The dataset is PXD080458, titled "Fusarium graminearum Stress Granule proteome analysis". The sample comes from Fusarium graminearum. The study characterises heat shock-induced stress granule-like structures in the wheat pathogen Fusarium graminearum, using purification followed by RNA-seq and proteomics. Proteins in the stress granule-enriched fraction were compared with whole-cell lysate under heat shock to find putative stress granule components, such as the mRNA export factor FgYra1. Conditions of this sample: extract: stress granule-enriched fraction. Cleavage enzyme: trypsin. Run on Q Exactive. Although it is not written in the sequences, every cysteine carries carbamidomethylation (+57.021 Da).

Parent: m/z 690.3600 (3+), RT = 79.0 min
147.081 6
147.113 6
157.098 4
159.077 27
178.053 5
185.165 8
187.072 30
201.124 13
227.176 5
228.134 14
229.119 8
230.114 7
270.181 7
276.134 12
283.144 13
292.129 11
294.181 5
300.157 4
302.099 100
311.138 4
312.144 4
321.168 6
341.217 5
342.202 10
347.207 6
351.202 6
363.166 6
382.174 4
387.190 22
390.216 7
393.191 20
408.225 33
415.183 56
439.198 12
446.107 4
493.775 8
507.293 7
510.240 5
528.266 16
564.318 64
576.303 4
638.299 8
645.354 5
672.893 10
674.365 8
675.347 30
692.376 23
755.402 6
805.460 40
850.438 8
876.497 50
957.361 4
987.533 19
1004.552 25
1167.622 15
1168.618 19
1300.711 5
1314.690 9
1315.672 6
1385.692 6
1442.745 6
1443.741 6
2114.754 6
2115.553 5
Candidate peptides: {"DADIIVGAFYQALQGVGGFK": "high"}
PTMs: none
Theoretical neutral mass: 2068.0629 Da
Mass error: -2.3 ppm
Explained intensity: 84%
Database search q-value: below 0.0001
Taxon: Gibberella zeae
Residues the ladder does not order: D1-A2, G7-A8
Interpreted peaks:
ion	m/z
y1	147.11
y2	294.18
y3	351.20
y4	408.23
y5	507.29
y6	564.32
y7	692.38
y8	805.46
y9	876.50
y10	1004.55
y11	1167.62
y12	1314.69
y14	1442.75
b2	187.07
b3	302.10
b4	415.18
b5	528.27
b8	755.40
y4-H2O	390.22
y7-NH3	675.35
y10-NH3	987.53
a2	159.08
a4	387.19
VG internal	157.10
DI-CO internal	201.12
II internal	227.18
VGA internal	228.13
DI internal	229.12
IVG internal	270.18
GAF internal	276.13
FY-CO internal	283.14
YQ internal	292.13
ADI internal	300.16
FY internal	311.14
IVGA internal	341.22
DII internal	342.20
YQA internal	363.17
AFY internal	382.17
FYQ internal	439.20
AFYQ internal	510.24
y11 M+1	1168.62
y14 M+1	1443.74